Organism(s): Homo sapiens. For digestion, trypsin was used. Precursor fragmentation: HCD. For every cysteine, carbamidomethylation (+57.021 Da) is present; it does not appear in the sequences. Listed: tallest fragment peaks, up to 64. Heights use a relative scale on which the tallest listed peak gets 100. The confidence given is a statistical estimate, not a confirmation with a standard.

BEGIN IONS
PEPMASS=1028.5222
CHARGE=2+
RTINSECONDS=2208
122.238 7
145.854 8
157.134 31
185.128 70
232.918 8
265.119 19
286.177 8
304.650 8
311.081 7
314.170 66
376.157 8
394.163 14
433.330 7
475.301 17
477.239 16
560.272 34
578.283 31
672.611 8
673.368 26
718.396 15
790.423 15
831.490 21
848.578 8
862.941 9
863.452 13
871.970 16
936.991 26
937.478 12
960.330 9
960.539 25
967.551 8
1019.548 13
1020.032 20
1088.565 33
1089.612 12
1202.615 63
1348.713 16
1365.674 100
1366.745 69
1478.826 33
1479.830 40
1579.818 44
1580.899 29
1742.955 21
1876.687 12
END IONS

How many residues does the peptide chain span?
A total of 17 residues.

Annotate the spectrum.
1365.674 (y_11), 185.128 (b_2), 314.170 (b_3), 1202.615 (y_10), 1579.818 (y_13), 560.272 (b_5-H2O), 1088.565 (y_9), 578.283 (b_5), 157.134 (a_2), 673.368 (b_6-H2O), 265.119 (int. YT), 475.301 (y_4), 477.239 (b_4), 790.423 (y_13++), 718.396 (y_6), 394.163 (int. EYT), 862.941 (y_14-H2O++), 286.177 (a_3)

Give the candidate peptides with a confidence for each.
ALEYTIYNQELNETRAK
How sure: 99%

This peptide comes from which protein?
Structural maintenance of chromosomes protein 3 (SMC3, Q9UQE7), residues 222 to 238.

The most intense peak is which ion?
m/z 1365.674 is assigned as y_11, that is, the last 11 residues (YNQELNETRAK), charge 1+.

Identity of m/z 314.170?
m/z 314.170 = b_3; the first 3 residues (ALE), charge 1+.

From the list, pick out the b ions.
b2, b3, b4 and b5.